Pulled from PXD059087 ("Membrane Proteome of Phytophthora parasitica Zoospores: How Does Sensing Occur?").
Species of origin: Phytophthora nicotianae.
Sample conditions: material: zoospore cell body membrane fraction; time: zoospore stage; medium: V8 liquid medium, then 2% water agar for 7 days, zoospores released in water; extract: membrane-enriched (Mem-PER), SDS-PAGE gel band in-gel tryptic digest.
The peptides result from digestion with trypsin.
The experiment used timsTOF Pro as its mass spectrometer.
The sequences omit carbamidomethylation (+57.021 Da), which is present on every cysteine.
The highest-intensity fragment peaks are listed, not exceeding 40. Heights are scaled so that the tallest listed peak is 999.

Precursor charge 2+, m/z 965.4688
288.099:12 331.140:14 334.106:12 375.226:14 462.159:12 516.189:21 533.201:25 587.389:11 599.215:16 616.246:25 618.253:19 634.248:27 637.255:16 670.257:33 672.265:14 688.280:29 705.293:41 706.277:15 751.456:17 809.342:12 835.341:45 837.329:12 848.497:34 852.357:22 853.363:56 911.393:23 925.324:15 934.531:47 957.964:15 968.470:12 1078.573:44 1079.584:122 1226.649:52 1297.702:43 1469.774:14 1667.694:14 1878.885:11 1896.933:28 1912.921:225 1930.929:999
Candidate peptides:
1) QSDMATAFGSSPYVIVEK | high
Modified residues: none | Molecular formula: C85H132N20O29S | Calculated monoisotopic mass: 1928.9190 Da | Share of listed intensity explained: 14% | Bonds covered: 7 of 17
Peaks accounted for:
934.53	y8
835.34	b8-NH3
1078.57	y10
705.29	b7
634.25	b6
533.20	b5
616.25	b6-H2O
852.36	b8
375.23	y3
462.16	b4